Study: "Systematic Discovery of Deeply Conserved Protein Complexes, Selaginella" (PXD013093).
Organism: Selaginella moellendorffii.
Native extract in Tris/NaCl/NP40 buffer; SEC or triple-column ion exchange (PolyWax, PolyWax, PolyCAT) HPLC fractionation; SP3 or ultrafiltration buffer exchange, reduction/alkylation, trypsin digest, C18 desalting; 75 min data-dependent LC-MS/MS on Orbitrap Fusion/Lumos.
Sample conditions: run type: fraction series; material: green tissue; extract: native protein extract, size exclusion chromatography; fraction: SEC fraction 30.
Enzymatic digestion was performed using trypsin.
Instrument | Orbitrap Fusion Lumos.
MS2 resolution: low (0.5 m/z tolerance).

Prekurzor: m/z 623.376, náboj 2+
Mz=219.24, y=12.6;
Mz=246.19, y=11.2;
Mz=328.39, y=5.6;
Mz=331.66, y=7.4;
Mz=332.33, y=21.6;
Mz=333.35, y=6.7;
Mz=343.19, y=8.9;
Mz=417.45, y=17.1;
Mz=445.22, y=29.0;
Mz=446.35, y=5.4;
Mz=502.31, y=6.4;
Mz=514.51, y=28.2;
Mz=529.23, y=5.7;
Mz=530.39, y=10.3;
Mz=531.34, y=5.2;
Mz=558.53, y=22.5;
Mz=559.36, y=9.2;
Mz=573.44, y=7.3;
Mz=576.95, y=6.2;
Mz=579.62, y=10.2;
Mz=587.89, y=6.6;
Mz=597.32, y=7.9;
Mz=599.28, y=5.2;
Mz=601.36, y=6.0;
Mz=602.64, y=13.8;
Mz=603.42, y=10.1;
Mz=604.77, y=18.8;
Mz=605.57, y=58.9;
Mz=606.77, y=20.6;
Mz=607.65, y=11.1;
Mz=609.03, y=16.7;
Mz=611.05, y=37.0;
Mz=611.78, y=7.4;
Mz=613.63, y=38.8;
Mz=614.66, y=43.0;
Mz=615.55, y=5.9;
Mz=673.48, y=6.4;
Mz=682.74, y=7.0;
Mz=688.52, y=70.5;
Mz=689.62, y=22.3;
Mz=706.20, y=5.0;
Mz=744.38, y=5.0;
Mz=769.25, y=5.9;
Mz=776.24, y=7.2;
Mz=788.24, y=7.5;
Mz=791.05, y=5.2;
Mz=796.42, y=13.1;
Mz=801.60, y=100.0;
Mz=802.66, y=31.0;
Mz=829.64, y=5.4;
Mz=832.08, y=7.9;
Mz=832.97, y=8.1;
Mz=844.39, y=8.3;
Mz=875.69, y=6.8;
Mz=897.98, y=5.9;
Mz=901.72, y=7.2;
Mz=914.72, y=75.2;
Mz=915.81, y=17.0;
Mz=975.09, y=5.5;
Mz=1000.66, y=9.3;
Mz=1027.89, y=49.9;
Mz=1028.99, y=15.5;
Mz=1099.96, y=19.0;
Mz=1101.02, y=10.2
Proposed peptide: FALLLDDLVVK
Match probability: 0.99
Theoretical neutral mass: 1244.7380 Da
Backbone bonds with an ion: 7 of 10
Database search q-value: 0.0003
Measured neutral mass: 1244.737 Da
Residues the ladder does not order: F1-A2, D7-L8, V10-K11
Interpreted peaks:
Mz=219.24, y=12.6, ion=b2+;
Mz=246.19, y=11.2, ion=y2+;
Mz=328.39, y=5.6, ion=y3-NH3+;
Mz=331.66, y=7.4, ion=?;
Mz=332.33, y=21.6, ion=b3+;
Mz=333.35, y=6.7, ion=?;
Mz=343.19, y=8.9, ion=?;
Mz=417.45, y=17.1, ion=a4+;
Mz=445.22, y=29.0, ion=?;
Mz=446.35, y=5.4, ion=?;
Mz=502.31, y=6.4, ion=?;
Mz=514.51, y=28.2, ion=y9++;
Mz=529.23, y=5.7, ion=?;
Mz=530.39, y=10.3, ion=?;
Mz=531.34, y=5.2, ion=?;
Mz=558.53, y=22.5, ion=b5+;
Mz=559.36, y=9.2, ion=b5+ 13C;
Mz=573.44, y=7.3, ion=y5+;
Mz=576.95, y=6.2, ion=?;
Mz=579.62, y=10.2, ion=?;
Mz=587.89, y=6.6, ion=?;
Mz=597.32, y=7.9, ion=?;
Mz=599.28, y=5.2, ion=?;
Mz=601.36, y=6.0, ion=?;
Mz=602.64, y=13.8, ion=?;
Mz=603.42, y=10.1, ion=?;
Mz=604.77, y=18.8, ion=?;
Mz=605.57, y=58.9, ion=?;
Mz=606.77, y=20.6, ion=?;
Mz=607.65, y=11.1, ion=?;
Mz=609.03, y=16.7, ion=?;
Mz=611.05, y=37.0, ion=?;
Mz=611.78, y=7.4, ion=?;
Mz=613.63, y=38.8, ion=?;
Mz=614.66, y=43.0, ion=precursor-H2O++;
Mz=615.55, y=5.9, ion=?;
Mz=673.48, y=6.4, ion=b6+;
Mz=682.74, y=7.0, ion=?;
Mz=688.52, y=70.5, ion=y6+;
Mz=689.62, y=22.3, ion=y6+ 13C;
Mz=706.20, y=5.0, ion=?;
Mz=744.38, y=5.0, ion=?;
Mz=769.25, y=5.9, ion=?;
Mz=776.24, y=7.2, ion=?;
Mz=788.24, y=7.5, ion=?;
Mz=791.05, y=5.2, ion=?;
Mz=796.42, y=13.1, ion=?;
Mz=801.60, y=100.0, ion=y7+;
Mz=802.66, y=31.0, ion=y7+ 13C;
Mz=829.64, y=5.4, ion=?;
Mz=832.08, y=7.9, ion=?;
Mz=832.97, y=8.1, ion=?;
Mz=844.39, y=8.3, ion=?;
Mz=875.69, y=6.8, ion=?;
Mz=897.98, y=5.9, ion=?;
Mz=901.72, y=7.2, ion=b8+;
Mz=914.72, y=75.2, ion=y8+;
Mz=915.81, y=17.0, ion=y8+ 13C;
Mz=975.09, y=5.5, ion=?;
Mz=1000.66, y=9.3, ion=b9+;
Mz=1027.89, y=49.9, ion=y9+;
Mz=1028.99, y=15.5, ion=y9+ 13C;
Mz=1099.96, y=19.0, ion=?;
Mz=1101.02, y=10.2, ion=?